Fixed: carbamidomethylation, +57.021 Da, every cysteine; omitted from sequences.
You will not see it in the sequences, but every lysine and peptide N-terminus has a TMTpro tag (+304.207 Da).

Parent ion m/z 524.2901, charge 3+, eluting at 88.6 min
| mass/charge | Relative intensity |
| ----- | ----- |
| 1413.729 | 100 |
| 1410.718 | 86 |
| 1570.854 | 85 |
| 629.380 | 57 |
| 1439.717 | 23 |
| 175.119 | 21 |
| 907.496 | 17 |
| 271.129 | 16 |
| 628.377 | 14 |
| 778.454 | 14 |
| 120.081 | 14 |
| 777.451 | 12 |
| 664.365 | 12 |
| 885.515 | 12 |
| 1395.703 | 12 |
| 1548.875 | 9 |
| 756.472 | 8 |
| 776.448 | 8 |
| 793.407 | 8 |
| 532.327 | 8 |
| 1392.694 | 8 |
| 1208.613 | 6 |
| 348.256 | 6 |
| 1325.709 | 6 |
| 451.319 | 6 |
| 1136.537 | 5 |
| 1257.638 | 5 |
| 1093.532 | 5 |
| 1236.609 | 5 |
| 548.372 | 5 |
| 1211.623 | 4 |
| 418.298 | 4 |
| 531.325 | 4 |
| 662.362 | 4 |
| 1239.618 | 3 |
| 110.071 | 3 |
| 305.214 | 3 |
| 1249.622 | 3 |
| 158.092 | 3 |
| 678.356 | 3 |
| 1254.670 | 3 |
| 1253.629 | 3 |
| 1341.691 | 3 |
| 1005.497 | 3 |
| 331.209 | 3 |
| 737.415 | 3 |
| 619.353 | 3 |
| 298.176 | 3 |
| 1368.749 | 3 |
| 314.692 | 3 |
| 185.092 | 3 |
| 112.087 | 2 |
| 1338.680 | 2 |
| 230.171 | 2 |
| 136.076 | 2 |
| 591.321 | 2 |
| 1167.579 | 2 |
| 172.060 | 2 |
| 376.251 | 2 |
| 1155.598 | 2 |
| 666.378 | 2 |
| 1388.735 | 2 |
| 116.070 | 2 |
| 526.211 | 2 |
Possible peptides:
1. LMDEVAGIVAAR plus a sodium ion in place of a proton (+21.982 Da), site not determined | 40%
2. something unlisted | 60%
Observed mass: 1569.848 Da
Peak labels: 112.087 = imm R-NH3; 158.092 = y1-NH3; 175.119 = y1; 305.214 = cleaved tag; 418.298 = b1; 531.325 = b2-H2O; 664.365 = b3; 756.472 = y8; 907.496 = y9; 1005.497 = y10-NH3; 1136.537 = y11-NH3; 1155.598 = b8; 1254.670 = b9; 1325.709 = b10; 1570.854 = precursor

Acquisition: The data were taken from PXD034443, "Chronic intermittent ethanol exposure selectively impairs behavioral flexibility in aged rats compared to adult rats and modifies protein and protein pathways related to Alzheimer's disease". Species sampled: Rattus norvegicus. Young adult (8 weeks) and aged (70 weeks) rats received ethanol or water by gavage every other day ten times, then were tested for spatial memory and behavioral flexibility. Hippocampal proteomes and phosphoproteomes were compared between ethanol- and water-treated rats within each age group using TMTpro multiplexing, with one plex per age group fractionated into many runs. Conditions of this sample: material: hippocampus; time: aged (70 weeks old at start); tmt mix: ethanol gavage and water gavage rats; fraction: 17. The digesting enzyme was trypsin. Which instrument? Q Exactive HF.